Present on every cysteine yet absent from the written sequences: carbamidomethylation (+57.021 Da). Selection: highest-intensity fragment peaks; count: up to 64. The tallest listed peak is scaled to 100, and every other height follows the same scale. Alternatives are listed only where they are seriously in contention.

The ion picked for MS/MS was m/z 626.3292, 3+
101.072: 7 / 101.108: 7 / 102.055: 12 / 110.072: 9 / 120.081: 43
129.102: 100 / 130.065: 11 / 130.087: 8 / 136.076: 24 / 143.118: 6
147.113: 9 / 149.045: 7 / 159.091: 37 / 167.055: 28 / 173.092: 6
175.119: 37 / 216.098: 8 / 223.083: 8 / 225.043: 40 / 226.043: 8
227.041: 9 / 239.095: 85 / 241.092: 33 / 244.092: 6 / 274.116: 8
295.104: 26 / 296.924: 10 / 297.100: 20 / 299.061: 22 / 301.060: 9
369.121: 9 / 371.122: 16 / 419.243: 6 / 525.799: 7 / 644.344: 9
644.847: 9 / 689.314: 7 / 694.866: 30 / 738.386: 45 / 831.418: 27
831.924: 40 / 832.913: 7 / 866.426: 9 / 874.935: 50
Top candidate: KSWSTATSPLGGERPFR
Conf.: 90%
Mods: none | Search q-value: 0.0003 | Protein match: LIM and calponin homology domains-containing protein 1 (LIMCH1, Q9UPQ0) | Protein's organism: Homo sapiens | Order not shown by the fragments: A6-R14, P15-F16
Annotated peaks: y1 = 175.119, y3 = 419.243, y12(2+) = 644.344, y13(2+) = 694.866, y14(2+) = 738.386, y15(2+) = 831.418, y16(2+) = 874.935, y16-NH3(2+) = 866.426, a1 = 101.108, internal GGE = 244.092, imm(E) = 102.055, imm(F) = 120.081, imm(W) = 159.091, y12(2+)+i = 644.847, y15(2+)+i = 831.924

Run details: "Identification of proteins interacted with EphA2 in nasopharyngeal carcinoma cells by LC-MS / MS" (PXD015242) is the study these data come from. Biological source: Homo sapiens. Recorded for this sample: strain: 5-8F nasopharyngeal carcinoma cell line; material: cell lysate; health: nasopharyngeal carcinoma; extract: anti-EphA2 co-immunoprecipitate, SDS-PAGE in-gel tryptic digest. Digestion: trypsin. Which instrument and fragmentation? Q Exactive and HCD.